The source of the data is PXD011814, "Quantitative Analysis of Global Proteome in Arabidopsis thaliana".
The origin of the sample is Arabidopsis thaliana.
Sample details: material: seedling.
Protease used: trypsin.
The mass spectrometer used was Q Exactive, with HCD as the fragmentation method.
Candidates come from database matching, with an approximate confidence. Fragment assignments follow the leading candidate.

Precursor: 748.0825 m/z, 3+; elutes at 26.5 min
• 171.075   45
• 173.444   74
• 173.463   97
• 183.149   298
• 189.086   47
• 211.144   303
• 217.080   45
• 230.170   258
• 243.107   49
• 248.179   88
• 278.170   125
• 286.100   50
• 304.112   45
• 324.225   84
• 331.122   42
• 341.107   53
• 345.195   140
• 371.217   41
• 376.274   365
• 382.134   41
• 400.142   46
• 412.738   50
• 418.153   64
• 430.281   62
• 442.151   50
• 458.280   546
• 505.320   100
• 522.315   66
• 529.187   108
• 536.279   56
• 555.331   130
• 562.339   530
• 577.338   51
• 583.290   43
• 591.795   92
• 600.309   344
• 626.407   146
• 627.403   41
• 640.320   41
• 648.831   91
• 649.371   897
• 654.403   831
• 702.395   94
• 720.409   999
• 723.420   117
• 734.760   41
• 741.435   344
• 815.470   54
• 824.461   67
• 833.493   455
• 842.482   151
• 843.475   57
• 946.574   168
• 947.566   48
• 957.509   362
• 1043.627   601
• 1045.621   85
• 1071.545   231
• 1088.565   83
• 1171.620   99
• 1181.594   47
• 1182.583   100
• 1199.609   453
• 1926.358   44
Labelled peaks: 171.075 int(ST-H2O), 183.149 int(LP-CO), 189.086 int(ST), 211.144 int(LP), 217.080 int(TD), 230.170 whole tag, 243.107 int(NQ), 286.100 int(STD-H2O), 304.112 int(STD), 324.225 int(PLL), 331.122 int(TDN), 345.195 b1, 376.274 y1, 418.153 int(STDN), 430.281 a2, 458.280 b2, 505.320 y2, 522.315 y8²⁺, 555.331 b3, 562.339 y3, 577.338 y9-H2O²⁺, 626.407 a4, 649.371 y4, 654.403 b4, 702.395 y5-H2O, 720.409 y5, 723.420 b5-H2O, 741.435 b5, 824.461 b6-H2O, 833.493 y6, 842.482 b6, 946.574 y7, 957.509 b7, 1043.627 y8, 1071.545 b8, 1171.620 a9, 1181.594 b9-H2O, 1182.583 b9-NH3, 1199.609 b9
Likeliest peptide: [+229.1629]-DLPVSTDNQPLLASGEK[+229.1629] (0.99)
Mods: a TMT 6/10/11-plex tag on the N-terminus and a TMT 6/10/11-plex tag on K17
Precursor mass error: -0.1 ppm
Bonds covered: 16 of 16
Measured neutral mass: 2241.226 Da
Residues whose order the peaks leave open: none